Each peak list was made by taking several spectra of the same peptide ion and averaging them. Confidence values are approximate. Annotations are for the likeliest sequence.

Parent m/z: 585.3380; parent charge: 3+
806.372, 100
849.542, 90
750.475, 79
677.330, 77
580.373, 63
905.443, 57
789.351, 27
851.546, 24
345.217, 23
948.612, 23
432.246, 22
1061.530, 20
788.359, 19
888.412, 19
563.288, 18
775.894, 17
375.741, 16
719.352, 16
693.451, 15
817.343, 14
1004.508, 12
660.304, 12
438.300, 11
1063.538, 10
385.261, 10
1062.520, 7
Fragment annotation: y3 at 345.217; y4 at 432.246; y5 at 563.288; y6 at 677.330; y7 at 806.372; y8 at 905.443; y9 at 1004.508; y10 at 1061.530; b6 at 580.373; b7 at 693.451; b8 at 750.475; b8²⁺ at 375.741; b9 at 849.542; b10 at 948.612; y6-NH3 at 660.304; y7-H2O at 788.359; y7-NH3 at 789.351; y8-NH3 at 888.412; y10 iso1 at 1062.520
Putative peptide: KVGVPVLGVVENMSGLR (almost certain, 99%)
Formula: C77H136N22O22S

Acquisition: The specimen is from Zea mays. MS2 fragmentation method: CID.